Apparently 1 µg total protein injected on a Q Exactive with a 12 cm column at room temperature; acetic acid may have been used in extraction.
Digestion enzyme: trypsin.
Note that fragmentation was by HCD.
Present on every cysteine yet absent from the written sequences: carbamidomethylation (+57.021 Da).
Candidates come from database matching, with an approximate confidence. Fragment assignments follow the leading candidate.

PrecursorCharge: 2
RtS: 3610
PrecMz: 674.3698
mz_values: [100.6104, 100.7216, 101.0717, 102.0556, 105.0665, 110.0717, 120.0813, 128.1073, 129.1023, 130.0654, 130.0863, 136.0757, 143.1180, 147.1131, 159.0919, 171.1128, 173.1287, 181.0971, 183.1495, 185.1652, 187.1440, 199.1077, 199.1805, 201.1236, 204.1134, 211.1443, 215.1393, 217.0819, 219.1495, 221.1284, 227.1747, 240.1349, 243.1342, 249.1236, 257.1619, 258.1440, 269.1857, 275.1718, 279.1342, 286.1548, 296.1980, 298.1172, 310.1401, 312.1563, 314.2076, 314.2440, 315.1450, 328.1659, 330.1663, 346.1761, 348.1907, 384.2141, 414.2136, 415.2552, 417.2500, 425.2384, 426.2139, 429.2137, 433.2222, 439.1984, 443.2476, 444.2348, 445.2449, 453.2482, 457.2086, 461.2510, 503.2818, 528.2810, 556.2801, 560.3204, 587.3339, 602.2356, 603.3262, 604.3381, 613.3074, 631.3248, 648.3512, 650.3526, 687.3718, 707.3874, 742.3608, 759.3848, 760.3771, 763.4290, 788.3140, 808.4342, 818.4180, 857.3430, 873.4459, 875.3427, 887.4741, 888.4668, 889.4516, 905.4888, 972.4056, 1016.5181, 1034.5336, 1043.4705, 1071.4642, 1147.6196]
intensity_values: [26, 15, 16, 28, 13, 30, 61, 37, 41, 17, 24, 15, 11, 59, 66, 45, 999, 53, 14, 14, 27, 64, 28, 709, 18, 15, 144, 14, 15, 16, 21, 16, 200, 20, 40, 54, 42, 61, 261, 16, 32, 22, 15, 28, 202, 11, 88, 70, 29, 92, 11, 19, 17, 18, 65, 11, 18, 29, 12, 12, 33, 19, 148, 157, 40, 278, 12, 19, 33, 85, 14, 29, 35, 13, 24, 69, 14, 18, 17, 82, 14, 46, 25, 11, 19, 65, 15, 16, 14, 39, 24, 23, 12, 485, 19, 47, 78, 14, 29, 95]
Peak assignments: 147.1131 [y1], 275.1718 [y2], 461.2510 [y3], 560.3204 [y4], 707.3874 [y5], 808.4342 [y6], 905.4888 [y7], 453.2482 [y7++], 1034.5336 [y8], 1147.6196 [y9], 201.1236 [b2], 314.2076 [b3], 443.2476 [b4], 129.1023 [y1-H2O], 130.0863 [y1-NH3], 257.1619 [y2-H2O], 258.1440 [y2-NH3], 888.4668 [y7-NH3], 1016.5181 [y8-H2O], 296.1980 [b3-H2O], 425.2384 [b4-H2O], 173.1287 [a2], 415.2552 [a4], 171.1128 [int. PT-CO], 181.0971 [int. PT-H2O], 199.1077 [int. PT], 199.1805 [int. IL-CO], 215.1393 [int. LE-CO], 221.1284 [int. TF-CO], 227.1747 [int. IL], 243.1342 [int. LE], 249.1236 [int. TF], 286.1548 [int. VW], 315.1450 [int. WQ], 328.1659 [int. PTF-H2O], 346.1761 [int. PTF], 348.1907 [int. TFV], 414.2136 [int. VWQ], 433.2222 [int. FVW], 445.2449 [int. PTFV], 631.3248 [int. PTFVW], 759.3848 [int. PTFVWQ], 101.0717 [Q immonium], 102.0556 [E immonium], 120.0813 [F immonium], 159.0919 [W immonium]
Call: SILEPTFVWQK, 99%
Modifications: none | Calculated mass: 1346.7234 Da | Precursor error: +1.2 ppm | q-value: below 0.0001 | Order not fixed by the main ion series: S1-I2